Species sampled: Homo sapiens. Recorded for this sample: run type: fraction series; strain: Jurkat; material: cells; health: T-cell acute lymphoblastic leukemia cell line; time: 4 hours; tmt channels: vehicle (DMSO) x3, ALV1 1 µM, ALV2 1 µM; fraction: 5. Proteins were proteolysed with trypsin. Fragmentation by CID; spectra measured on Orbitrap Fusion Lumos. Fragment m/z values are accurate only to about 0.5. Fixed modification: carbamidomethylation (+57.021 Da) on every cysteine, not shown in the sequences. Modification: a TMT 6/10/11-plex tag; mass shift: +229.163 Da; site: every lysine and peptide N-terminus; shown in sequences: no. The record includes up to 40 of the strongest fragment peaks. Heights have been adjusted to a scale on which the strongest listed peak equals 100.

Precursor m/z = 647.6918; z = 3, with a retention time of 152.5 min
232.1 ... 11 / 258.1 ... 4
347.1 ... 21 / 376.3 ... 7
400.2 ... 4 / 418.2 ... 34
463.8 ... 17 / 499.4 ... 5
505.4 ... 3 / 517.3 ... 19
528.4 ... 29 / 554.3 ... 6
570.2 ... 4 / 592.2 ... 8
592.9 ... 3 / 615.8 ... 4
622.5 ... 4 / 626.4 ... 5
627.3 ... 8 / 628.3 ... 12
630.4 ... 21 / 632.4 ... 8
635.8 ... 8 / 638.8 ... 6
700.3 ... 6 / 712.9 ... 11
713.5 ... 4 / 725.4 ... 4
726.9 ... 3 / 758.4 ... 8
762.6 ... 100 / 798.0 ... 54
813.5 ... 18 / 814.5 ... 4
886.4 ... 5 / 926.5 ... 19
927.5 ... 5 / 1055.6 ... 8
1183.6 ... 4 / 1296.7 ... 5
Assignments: 232.1 -> y2 | 347.1 -> y3 | 418.2 -> y4 | 517.3 -> y5 | 758.4 -> y7 | 886.4 -> y8 | 700.3 -> b4 | 813.5 -> b5 | 926.5 -> b6 | 463.8 -> b6²⁺ | 1055.6 -> b7 | 528.4 -> b7²⁺ | 1183.6 -> b8 | 592.2 -> b8²⁺ | 1296.7 -> b9 | 712.9 -> b10²⁺ | 762.6 -> b11²⁺ | 798.0 -> b12²⁺ | 400.2 -> y4-H2O | 627.3 -> y6-H2O | 628.3 -> y6-NH3 | 814.5 -> b5 13C | 927.5 -> b6 13C
Leading candidate: QNLDLLEQLQVAN[Deamidated]GR (very high, 98%)
Modified residues: deamidation on N13; Explained intensity: 81%; Protein match: TBC1 domain family member 1 (TBC1D1, Q86TI0); Observed mass: 1940.054 Da; Stretches of unproven order: Q1-D4, G14-R15